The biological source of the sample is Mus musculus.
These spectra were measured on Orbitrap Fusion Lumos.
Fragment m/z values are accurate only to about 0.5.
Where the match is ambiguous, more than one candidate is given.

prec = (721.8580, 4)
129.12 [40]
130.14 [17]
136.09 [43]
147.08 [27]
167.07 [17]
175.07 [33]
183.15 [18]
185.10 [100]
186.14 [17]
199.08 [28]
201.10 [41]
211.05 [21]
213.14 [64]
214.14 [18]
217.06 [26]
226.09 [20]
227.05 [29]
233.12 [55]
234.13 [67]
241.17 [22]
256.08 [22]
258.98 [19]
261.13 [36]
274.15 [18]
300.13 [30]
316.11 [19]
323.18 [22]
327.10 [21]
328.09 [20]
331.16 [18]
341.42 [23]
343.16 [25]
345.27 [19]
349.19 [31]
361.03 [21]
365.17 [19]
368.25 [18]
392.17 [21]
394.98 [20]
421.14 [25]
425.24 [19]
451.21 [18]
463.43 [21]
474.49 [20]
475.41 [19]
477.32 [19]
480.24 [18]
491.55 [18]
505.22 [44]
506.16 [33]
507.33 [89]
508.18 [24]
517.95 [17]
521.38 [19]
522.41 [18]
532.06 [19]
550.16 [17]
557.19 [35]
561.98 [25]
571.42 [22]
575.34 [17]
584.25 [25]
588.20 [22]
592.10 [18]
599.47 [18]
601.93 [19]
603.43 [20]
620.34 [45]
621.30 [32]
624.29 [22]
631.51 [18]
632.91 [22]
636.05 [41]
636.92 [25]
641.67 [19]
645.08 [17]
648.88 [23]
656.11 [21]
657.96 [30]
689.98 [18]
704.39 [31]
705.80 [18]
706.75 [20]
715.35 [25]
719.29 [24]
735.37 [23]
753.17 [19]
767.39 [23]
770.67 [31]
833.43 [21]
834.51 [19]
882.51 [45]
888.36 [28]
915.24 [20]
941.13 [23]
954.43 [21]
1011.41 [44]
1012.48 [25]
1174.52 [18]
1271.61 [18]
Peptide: VLSPLRS(ph)PPLLGSESPYEDFLSADSK
Assignment confidence: moderate
Not ruled out: VLS(ph)PLRSPPLLGSESPYEDFLSADSK (very low); VLSPLRSPPLLGSES(ph)PYEDFLSADSK (very low)
The fragments leave the site open.
Observed mass: 2883.403 Da
Matched peaks for the leading candidate: y1 = 147.08; y2 = 234.13; y3 = 349.19; y3²⁺ = 175.07; y5 = 507.33; y6 = 620.34; y7 = 767.39; y8 = 882.51; y9 = 1011.41; y10 = 1174.52; y11 = 1271.61; b2 = 213.14; b3 = 300.13; b7 = 833.43; b12²⁺ = 656.11; y1-H2O = 129.12; y3-H2O = 331.16; b7-H3PO4²⁺ = 368.25; a2 = 185.10; b7-H3PO4 or y13-H2O²⁺ = 735.37; imm. Y = 136.09; y5+i = 508.18; y9+i = 1012.48